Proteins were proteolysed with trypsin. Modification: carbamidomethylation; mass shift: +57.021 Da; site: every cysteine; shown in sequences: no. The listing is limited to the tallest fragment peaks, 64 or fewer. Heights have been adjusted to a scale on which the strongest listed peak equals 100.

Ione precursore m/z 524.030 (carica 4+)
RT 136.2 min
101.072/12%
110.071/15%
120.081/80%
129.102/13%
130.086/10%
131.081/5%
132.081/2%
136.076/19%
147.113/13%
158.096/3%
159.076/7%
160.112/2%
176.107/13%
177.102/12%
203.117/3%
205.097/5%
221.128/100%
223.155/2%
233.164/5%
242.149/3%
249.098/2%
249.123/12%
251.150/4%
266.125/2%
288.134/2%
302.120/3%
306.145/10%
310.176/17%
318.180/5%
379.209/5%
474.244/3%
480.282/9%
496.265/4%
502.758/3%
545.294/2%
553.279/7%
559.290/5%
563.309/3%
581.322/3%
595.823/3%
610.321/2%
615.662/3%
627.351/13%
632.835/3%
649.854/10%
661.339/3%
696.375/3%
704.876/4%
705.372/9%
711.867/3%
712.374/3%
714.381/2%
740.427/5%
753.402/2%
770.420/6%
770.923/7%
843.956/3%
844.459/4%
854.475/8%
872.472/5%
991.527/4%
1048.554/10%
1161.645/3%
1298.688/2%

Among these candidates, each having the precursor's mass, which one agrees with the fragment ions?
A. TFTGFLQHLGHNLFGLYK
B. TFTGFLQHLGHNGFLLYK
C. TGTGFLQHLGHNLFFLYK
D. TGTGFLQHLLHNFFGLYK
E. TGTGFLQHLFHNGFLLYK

It is A, TFTGFLQHLGHNLFGLYK.

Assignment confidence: 0.99
Fragment matches:
101.072	imm(Q)
110.071	imm(H)
120.081	imm(F)
129.102	y1-H2O
130.086	y1-NH3
131.081	TG-CO internal
136.076	imm(Y)
147.113	y1
159.076	TG internal
177.102	GF-CO internal
205.097	GF internal
221.128	a2
223.155	HL-CO internal
242.149	LQ internal
249.123	b2
251.150	HL internal
266.125	QH internal
288.134	FTG-H2O internal
306.145	FTG internal
310.176	y2
318.180	GFL internal
379.209	LQH internal
480.282	y4
496.265	y8²⁺
581.322	y10²⁺
610.321	y5-NH3
615.662	y16³⁺
627.351	y5
649.854	y11²⁺
705.372	y12-NH3²⁺
740.427	y6
770.420	y13²⁺
770.923	y13²⁺ M+1
843.956	y14²⁺
844.459	y14²⁺ M+1
854.475	y7
872.472	y15²⁺
991.527	y8
1048.554	y9
1161.645	y10
1298.688	y11